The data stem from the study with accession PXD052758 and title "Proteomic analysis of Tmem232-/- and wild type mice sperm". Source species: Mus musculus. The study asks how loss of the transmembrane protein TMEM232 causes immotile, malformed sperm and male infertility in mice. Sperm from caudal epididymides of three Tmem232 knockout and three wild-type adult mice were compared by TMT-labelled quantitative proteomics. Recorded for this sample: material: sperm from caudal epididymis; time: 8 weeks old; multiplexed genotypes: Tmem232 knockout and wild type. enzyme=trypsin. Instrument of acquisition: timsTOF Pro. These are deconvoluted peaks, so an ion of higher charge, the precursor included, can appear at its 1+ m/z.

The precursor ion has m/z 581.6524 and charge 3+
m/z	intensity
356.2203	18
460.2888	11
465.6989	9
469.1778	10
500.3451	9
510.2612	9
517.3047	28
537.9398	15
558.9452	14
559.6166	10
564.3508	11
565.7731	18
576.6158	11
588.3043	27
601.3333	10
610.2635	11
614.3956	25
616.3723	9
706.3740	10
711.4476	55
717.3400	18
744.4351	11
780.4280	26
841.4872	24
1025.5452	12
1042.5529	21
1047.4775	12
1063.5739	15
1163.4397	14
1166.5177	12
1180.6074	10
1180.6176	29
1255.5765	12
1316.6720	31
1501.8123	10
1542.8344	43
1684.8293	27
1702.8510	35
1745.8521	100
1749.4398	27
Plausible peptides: {"SLIIHHDSEPNLLVR": "85%"}
Modifications: none
Formula: C77H127N23O23
Mass error: -7.0 ppm
Intensity explained: 24%
Measured neutral mass: 1741.935 Da
Peak assignments:
564.3508 b5
614.3956 y5
706.3740 y12-H2O^2
711.4476 y6
1042.5529 y9
1316.6720 y11
1542.8344 y13